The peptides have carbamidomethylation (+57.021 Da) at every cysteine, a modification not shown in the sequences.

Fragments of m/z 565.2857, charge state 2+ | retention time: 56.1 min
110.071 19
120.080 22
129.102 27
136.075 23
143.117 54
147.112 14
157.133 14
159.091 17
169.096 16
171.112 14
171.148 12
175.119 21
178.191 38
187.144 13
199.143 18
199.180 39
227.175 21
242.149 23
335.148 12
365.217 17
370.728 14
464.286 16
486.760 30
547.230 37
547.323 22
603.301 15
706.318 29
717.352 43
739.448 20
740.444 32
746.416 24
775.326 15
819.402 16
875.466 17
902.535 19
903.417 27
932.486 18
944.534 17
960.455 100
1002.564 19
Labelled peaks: y1 +R = 175.12, y2 +C = 335.15, y4 +PD = 547.23, b2 +LL = 227.18, a2 = 199.18
Proposed sequence: LLQLDPDCR [probable, 85%]
Mods: only the fixed ones
Molecular formula: C47H80N14O16S
Theoretical neutral mass: 1128.5597 Da
Bonds covered: 4 of 8
Protein: Selenoprotein F (SELENOF, O60613)
Location: 63-71
Species: Homo sapiens
Order not shown by the fragments: Q3-D5, P6-D7

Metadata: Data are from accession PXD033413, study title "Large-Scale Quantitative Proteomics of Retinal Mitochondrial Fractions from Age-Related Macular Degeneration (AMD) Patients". Species sampled: Homo sapiens. Conditions of this sample: material: retinal pigment epithelium, organelle-enriched fraction; clinical group: no AMD (Minnesota Grading System stage 1). Digestion enzyme: trypsin. Mass spectrometer: Orbitrap Fusion Lumos.